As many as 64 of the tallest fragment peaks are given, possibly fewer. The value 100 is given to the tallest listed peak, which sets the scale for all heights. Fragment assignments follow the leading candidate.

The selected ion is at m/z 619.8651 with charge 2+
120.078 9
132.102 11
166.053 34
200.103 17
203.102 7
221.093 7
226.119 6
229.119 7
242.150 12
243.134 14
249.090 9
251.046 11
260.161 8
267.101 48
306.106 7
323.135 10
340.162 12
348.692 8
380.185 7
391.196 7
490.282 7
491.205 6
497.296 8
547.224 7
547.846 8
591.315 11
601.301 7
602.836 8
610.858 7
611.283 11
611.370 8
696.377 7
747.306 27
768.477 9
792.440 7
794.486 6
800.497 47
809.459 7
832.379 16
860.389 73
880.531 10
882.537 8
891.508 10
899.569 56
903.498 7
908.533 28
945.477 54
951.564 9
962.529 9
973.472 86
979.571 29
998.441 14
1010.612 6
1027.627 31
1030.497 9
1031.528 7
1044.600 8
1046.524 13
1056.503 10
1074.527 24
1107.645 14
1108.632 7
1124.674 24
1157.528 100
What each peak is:
ion	m/z
y1 +L	132.102
y2 +Q	260.161
y7	800.497
y8 +V	899.569
y9 +Q	1027.627
y10 +P	1124.674
b3 +NPQ	340.162
b6 +VTR	696.377
b6(2+)	348.692
b7 +I	809.459
b8 +V	908.533
b9 +A	979.571
b9(2+)	490.282
y2-18	242.150
y2-17	243.134
y8-17	882.537
y9-17	1010.612
b3-17	323.135
b7-17	792.440
b8-17	891.508
b9-17	962.529
a8	880.531
parent-18(2+)	610.858
Rank 1: NPQVTRIVAQL [almost certain]
PTMs: none | Chemical formula: C54H95N17O16 | Theoretical neutral mass: 1237.7143 Da | Precursor error: +1.1 ppm | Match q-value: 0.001 | Protein: HSPB1-associated protein 1 (HSPBAP1, Q96EW2) | Position in protein: 471-481 | Residues whose order the peaks leave open: T5-R6

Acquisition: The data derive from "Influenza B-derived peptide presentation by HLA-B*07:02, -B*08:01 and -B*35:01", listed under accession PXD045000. Sample species: Homo sapiens. Recorded for this sample: strain: C1R.B*07:02; material: B-lymphoblastoid cells; genotype: transfected with HLA-B*07:02; treatment: uninfected; extract: HLA class I peptides immunopurified with W6/32 antibody; fraction: pool 1. Undigested sample; no protease applied. Recorded on Q Exactive.